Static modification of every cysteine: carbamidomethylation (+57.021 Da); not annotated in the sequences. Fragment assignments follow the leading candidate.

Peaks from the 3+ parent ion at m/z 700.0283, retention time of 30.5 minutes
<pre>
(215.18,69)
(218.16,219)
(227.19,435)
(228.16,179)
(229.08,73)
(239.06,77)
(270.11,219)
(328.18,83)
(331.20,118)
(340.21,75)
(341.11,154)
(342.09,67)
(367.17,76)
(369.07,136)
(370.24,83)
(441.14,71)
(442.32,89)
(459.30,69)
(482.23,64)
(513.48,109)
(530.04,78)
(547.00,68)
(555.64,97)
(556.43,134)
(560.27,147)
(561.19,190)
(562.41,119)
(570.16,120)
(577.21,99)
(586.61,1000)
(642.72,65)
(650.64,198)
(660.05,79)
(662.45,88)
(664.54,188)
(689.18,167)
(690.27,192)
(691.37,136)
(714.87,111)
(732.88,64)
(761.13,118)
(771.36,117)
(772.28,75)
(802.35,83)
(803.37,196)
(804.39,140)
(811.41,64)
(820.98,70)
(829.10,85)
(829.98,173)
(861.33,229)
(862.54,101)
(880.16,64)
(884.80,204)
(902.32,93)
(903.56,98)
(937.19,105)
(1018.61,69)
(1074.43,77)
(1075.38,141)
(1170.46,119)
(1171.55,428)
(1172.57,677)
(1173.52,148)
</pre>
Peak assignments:
218.16,y2 +AK
331.20,y3 +I
459.30,y4 +Q
804.39,y7 +DTE
861.33,y8 +G
761.13,y14++
880.16,y16++ +TH
586.61,y16+++
662.45,y18+++ +LL
227.19,b2 +IL
340.21,b3 +L
811.41,b15-H2O++
Peptide call: ILLTHGHNDHVGDTEQIAK
ID confidence: almost certain
Calculated monoisotopic mass: 2097.0603 Da
Explained intensity: 28%
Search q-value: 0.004
Protein match: UPF0173 metal-dependent hydrolase YtkL (ytkL, Q795U4)
Protein's organism: Bacillus subtilis
Residues the ladder does not order: T4-H5, G6-V11, D13-E15, A18-K19

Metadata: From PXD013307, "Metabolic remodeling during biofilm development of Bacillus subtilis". The biological material was derived from Bacillus subtilis subsp. subtilis NCIB 3610 = ATCC 6051 = DSM 10. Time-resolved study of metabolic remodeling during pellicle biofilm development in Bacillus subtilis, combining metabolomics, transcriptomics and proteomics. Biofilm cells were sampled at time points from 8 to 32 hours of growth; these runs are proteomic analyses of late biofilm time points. The sample: strain: NCIB 3610; material: pellicle biofilm cells; time: 32 h. The proteins underwent trypsin digestion. Fragmentation: HCD. Low-resolution MS/MS; allow 0.5 m/z on fragment masses.